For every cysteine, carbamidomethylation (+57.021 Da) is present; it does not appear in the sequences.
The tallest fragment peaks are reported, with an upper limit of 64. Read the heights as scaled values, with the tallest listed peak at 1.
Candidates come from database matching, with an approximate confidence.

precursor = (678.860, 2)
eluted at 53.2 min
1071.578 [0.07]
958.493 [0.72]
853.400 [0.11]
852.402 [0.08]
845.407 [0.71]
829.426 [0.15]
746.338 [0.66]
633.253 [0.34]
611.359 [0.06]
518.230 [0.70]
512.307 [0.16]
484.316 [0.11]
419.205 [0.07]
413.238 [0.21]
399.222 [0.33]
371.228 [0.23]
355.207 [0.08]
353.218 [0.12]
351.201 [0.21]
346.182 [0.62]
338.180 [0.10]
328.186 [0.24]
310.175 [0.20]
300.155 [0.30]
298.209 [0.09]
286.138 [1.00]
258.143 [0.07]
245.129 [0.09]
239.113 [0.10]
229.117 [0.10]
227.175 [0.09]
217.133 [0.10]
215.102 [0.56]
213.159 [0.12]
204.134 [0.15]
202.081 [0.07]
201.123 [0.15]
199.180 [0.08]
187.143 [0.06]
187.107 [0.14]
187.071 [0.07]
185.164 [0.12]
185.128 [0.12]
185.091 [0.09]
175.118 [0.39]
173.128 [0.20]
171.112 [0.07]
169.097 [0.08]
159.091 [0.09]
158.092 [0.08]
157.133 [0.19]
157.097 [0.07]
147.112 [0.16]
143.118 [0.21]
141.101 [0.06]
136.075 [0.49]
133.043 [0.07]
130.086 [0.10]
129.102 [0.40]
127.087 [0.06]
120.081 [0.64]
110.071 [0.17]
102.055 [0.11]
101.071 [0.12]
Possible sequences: {"VDAILVLDGDGNR": 0.99}
Mods: none
Formula: C57H97N17O21
Matched intensity: 63%
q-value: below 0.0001
Protein's organism: Phaeodactylum tricornutum
Residues whose order the peaks leave open: V1-D2, G9-D10, G11-N12
Peak identities:
- 175.118: y1
- 346.182: y3
- 518.230: y5
- 633.253: y6
- 746.338: y7
- 845.407: y8
- 958.493: y9
- 1071.578: y10
- 215.102: b2
- 286.138: b3
- 399.222: b4
- 512.307: b5
- 158.092: y1-NH3
- 187.107: a2
- 258.143: a3
- 371.228: a4
- 157.133: AI-CO internal
- 185.128: AI internal
- 185.164: LV-CO internal
- 187.071: DA internal
- 199.180: IL-CO internal
- 201.123: LD-CO internal
- 213.159: LV internal
- 227.175: IL internal
- 229.117: LD internal
- 298.209: AIL internal
- 300.155: DAI internal
- 328.186: VLD internal
- 413.238: DAIL internal

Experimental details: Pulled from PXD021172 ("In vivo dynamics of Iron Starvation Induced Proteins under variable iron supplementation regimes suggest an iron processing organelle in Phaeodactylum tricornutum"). Sample species: Phaeodactylum tricornutum. Sample details: material: cells. Protein cleavage by trypsin. Acquisition was done on Q Exactive Plus.